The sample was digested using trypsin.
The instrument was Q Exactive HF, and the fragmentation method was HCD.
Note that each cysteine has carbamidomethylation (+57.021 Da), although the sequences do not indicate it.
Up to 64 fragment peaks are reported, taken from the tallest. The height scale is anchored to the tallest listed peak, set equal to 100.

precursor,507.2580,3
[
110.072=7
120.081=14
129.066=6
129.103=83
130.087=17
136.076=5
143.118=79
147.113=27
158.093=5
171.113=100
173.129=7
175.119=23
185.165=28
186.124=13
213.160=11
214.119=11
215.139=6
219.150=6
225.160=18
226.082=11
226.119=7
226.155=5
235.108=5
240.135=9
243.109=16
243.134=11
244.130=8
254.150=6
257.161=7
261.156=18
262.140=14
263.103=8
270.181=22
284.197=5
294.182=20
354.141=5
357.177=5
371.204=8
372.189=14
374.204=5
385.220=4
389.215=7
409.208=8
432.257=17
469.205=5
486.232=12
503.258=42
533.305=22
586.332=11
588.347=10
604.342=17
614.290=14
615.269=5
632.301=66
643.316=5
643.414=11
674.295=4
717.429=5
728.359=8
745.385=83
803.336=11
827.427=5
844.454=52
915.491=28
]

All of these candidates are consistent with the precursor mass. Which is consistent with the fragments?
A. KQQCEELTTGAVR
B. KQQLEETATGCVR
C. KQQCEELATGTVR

C. How many b and y ions match? 8 for A, 4 for B and 10 for C.

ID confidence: near certain
Identified fragments: 120.081 = b2-H2O++, 158.093 = y1-NH3+, 175.119 = y1+, 240.135 = b2-NH3+, 257.161 = b2+, 385.220 = b3+, 432.257 = y4+, 533.305 = y5+, 586.332 = y6-H2O+, 604.342 = y6+, 632.301 = y11++, 674.295 = b5+, 717.429 = y7+, 803.336 = b6+
Looks chimeric with: VAVLENQNK/2 at m/z 507.78, with 147.113 = y1+, 171.113 = b2+, 261.156 = y2+, 270.181 = b3+, 389.215 = y3+, 503.258 = y4+, 745.385 = y6+, 844.454 = y7+, 915.491 = y8+